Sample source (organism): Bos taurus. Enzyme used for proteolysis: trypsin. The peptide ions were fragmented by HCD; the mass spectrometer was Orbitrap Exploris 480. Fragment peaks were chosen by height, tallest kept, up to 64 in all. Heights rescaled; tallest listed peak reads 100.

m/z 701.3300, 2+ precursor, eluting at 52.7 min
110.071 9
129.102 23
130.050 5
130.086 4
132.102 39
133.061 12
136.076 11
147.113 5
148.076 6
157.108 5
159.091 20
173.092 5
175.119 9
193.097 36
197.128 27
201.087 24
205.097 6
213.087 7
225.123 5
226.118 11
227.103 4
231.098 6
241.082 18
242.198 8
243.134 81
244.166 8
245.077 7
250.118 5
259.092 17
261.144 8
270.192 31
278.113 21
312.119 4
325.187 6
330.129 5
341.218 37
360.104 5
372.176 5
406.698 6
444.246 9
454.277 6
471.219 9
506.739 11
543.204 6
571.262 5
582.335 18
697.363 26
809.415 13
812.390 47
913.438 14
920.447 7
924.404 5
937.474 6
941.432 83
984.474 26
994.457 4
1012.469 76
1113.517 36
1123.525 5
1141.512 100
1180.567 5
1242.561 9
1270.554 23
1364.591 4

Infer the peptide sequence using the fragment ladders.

For precursor m/z 701.3300 and charge 2+: neutral mass 1400.645 Da.

b ladder from the N-terminus, baseline proton = 1.007:
b2 270.192: +269.185 = maybe L/I + R; order not shown
b4 454.277: +184.085 = maybe P + S; order not shown
b5 582.335: +128.058 = Q
b6 697.363: +115.028 = D
b7 812.390: +115.027 = D
b8 941.432: +129.042 = E
b9 1012.469: +71.037 = A
b10 1141.512: +129.043 = E
b11 1270.554: +129.042 = E
Between the last b ion and the whole peptide (MH+ - H2O): 113.09 = L/I

Combined: (269.185 Da)(184.085 Da)QDDEAEEL. These steps give only the mass of each gap. Each L may be isoleucine.

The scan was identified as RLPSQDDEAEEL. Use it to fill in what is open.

Gap 269.185 -> RL (269.185)
Gap 184.085 -> PS (184.085)
Peptide mass: 1400.642 Da (calculated).

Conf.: confident
Fragment assignments:
132.102 → y1
173.092 → int EA-CO
201.087 → int EA
231.098 → int EE-CO
241.082 → int EE-H2O
242.198 → a2
243.134 → y2-H2O
245.077 → int DE
259.092 → int EE
261.144 → y2
270.192 → b2
312.119 → int EAE-H2O
330.129 → int EAE
360.104 → int DDE
372.176 → y3-H2O
406.698 → b7 2+
454.277 → b4
471.219 → b8 2+
506.739 → b9 2+
543.204 → int PSQDD
571.262 → b10 2+
582.335 → b5
697.363 → b6
812.390 → b7
913.438 → a8
924.404 → b8-NH3
941.432 → b8
984.474 → a9
994.457 → b9-H2O
1012.469 → b9
1113.517 → a10
1141.512 → b10
1242.561 → a11
1270.554 → b11